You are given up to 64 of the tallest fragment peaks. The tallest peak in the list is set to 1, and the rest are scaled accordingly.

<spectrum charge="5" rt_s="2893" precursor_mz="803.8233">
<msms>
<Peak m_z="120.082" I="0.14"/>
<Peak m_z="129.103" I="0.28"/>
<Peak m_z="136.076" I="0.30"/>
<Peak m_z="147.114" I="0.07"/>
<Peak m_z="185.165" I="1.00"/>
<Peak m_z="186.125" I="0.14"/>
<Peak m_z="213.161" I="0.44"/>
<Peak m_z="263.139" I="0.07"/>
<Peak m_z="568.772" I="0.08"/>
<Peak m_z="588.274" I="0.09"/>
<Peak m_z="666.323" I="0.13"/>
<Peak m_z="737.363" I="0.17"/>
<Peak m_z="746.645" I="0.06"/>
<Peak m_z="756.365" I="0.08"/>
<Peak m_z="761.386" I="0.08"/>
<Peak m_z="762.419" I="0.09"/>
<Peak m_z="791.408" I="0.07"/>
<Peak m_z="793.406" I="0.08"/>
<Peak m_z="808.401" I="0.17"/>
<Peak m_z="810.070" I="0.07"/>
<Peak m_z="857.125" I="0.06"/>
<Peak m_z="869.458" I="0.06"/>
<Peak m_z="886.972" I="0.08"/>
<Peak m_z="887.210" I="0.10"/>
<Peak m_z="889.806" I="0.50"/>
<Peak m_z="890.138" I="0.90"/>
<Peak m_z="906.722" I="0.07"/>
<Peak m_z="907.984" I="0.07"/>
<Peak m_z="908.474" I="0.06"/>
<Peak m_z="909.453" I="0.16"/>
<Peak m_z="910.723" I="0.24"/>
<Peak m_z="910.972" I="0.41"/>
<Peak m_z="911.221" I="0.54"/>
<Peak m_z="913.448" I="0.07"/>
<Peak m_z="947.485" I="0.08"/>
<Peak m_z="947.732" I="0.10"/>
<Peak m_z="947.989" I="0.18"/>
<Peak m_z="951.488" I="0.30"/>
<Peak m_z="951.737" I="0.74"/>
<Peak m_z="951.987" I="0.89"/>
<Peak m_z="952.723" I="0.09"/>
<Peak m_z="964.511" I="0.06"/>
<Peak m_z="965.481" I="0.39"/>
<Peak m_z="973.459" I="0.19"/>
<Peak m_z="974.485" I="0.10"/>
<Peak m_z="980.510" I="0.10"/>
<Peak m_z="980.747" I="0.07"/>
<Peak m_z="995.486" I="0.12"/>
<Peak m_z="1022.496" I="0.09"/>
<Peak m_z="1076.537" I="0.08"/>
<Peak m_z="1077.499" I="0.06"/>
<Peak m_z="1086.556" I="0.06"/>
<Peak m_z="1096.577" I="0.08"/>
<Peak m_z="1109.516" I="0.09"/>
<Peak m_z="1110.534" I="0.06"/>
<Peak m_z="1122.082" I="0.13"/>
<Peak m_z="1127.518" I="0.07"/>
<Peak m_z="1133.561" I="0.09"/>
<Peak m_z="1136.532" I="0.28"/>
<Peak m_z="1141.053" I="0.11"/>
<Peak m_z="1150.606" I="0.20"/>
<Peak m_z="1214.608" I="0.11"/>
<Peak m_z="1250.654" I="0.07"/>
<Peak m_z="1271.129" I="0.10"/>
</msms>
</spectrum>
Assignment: VIYPEQFKDIDPAQKADEIYQFLLGKPVYEQMAK, 90%
Modifications: none; Formula: C187H284N42O54S; Cleavages seen: 9 of 33; From protein: Iron complex transport system substrate-binding protein (SAMN02745219_00732, A0A1M6CRB7); Residues the ladder does not order: V1-I2, Y3-D11, P12-K15, D17-I19, Y20-Q21, F22-L24, G25-K26, P27-A33
Peak assignments: 120.082 -> Imm-F; 129.103 -> y1-H2O; 136.076 -> Imm-Y; 147.114 -> y1; 185.165 -> a2; 213.161 -> b2; 761.386 -> y32(5+); 762.419 -> y13(2+); 886.972 -> b15(2+); 889.806 -> y23(3+); 890.138 -> y23(3+) iso1; 907.984 -> y15(2+); 965.481 -> y8; 1076.537 -> y9-NH3; 1086.556 -> y18(2+); 1122.082 -> y19(2+); 1133.561 -> y10-NH3; 1150.606 -> y10

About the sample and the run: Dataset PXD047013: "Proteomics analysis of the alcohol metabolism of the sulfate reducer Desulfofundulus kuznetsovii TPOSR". The sample analysed here came from Desulfofundulus sp. TPOSR. Sample conditions: strain: TPOSR (DSM 110707); genome: GCF_011393055.1; material: cells; treatment: lactate (20 mM) as electron donor; time: mid-exponential phase. The protein sample was treated with trypsin for digestion. Precursors were fragmented using HCD; instrument: Orbitrap Exploris 480.